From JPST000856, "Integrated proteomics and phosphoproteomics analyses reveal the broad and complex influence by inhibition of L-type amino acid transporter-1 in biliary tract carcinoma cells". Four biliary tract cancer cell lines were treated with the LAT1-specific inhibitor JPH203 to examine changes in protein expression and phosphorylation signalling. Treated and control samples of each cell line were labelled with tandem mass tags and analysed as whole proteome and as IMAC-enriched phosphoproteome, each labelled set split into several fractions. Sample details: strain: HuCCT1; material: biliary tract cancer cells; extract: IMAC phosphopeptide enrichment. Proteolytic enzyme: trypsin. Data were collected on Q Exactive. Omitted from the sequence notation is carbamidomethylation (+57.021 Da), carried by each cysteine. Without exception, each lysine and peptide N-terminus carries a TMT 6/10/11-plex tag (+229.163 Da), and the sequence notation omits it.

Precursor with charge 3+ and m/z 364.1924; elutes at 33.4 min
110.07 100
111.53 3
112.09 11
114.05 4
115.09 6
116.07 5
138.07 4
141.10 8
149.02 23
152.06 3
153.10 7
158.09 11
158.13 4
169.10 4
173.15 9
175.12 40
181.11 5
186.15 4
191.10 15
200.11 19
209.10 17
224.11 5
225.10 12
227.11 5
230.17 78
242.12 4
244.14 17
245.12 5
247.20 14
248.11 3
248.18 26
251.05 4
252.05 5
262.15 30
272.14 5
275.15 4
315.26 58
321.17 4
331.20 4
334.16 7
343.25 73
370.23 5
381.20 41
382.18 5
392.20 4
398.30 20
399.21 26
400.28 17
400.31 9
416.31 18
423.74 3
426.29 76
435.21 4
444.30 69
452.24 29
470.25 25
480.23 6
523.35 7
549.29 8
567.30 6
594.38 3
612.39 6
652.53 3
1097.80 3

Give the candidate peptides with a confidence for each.
  LT[Phospho]PAHSR, 0.99

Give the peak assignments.
110.07 [immonium H] | 112.09 [immonium R-NH3] | 141.10 [int PA-CO] | 158.09 [y1-NH3] | 169.10 [int PA] | 175.12 [y1] | 181.11 [int AH-CO] | 191.10 [y3-H2O 2+] | 200.11 [y3 2+] | 209.10 [int AH] | 225.10 [int HS] | 227.11 [y4-NH3 2+] | 230.17 [whole tag] | 244.14 [y2-H2O] | 245.12 [y2-NH3] | 262.15 [y2] | 275.15 [y5-H2O 2+] | 315.26 [a1] | 343.25 [b1] | 381.20 [y3-H2O] | 382.18 [y3-NH3] | 399.21 [y3] | 426.29 [b2-H3PO4] | 452.24 [y4-H2O] | 470.25 [y4] | 523.35 [b3-H3PO4] | 549.29 [y5-H2O] | 567.30 [y5] | 594.38 [b4-H3PO4]

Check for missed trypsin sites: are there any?
No.

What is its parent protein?
Formin-like protein 1 (FMNL1, O95466), residues 206 to 212.

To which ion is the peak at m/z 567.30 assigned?
The ion at m/z 567.30 is y5, corresponding to the last 5 residues (PAHSR), charge 1+.

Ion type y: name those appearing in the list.
y1, y2, y3, y4 and y5.